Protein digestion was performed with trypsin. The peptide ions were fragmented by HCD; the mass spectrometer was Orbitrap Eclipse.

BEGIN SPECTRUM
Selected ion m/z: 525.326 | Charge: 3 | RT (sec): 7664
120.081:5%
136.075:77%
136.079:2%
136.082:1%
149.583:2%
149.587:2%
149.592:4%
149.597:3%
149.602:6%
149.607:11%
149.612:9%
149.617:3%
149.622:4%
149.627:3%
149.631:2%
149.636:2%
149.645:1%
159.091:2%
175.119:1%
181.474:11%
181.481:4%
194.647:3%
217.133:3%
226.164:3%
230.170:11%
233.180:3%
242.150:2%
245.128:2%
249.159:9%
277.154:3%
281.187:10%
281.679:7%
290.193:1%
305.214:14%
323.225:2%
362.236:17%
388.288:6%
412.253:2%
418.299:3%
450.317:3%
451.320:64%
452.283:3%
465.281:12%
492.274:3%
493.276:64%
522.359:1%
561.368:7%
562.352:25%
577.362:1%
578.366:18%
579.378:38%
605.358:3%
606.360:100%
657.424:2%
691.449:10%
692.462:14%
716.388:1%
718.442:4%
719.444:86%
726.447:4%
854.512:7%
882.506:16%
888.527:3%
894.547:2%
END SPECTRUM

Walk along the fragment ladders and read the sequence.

The precursor ion at m/z 525.326 carries charge 3+, so its neutral mass is 1572.956 Da.

y series, C-terminal residue first, counted from water plus a proton (19.018):
y1 451.320: +432.302 = K(+304.21)
y2 579.378: +128.058 = Q
y3 692.462: +113.084 = L/I
MH+ exceeds the last y ion by 881.50, corresponding to residues not identified by this step

b ladder (N-terminus first), start = proton (1.007):
b1 362.236: +361.229 = G with the terminal +304.21
b2 493.276: +131.040 = M
b3 606.360: +113.084 = L/I
b4 719.444: +113.084 = L/I
b5 882.506: +163.062 = Y
From the last b ion to the whole peptide (MH+ - H2O): 673.45 = residues not identified by this step

The matched peptide is [TMTpro]-GMILYLQK[TMTpro], calculated mass 1572.956 Da. The steps do not tell L from I, so the letters chosen there are not shown by the ladders.

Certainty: high
Matched peaks:
- 451.320: y1
- 226.164: y1^2
- 579.378: y2
- 290.193: y2^2
- 692.462: y3
- 362.236: b1
- 493.276: b2
- 606.360: b3
- 719.444: b4
- 882.506: b5
- 561.368: y2-18
- 562.352: y2-17
- 281.679: y2-17^2
- 465.281: a2
- 578.366: a3
- 691.449: a4
- 854.512: a5
- 242.150: internal LQ
- 249.159: internal LY-28
- 277.154: internal LY
- 136.075: Y immonium
- 305.214: intact tag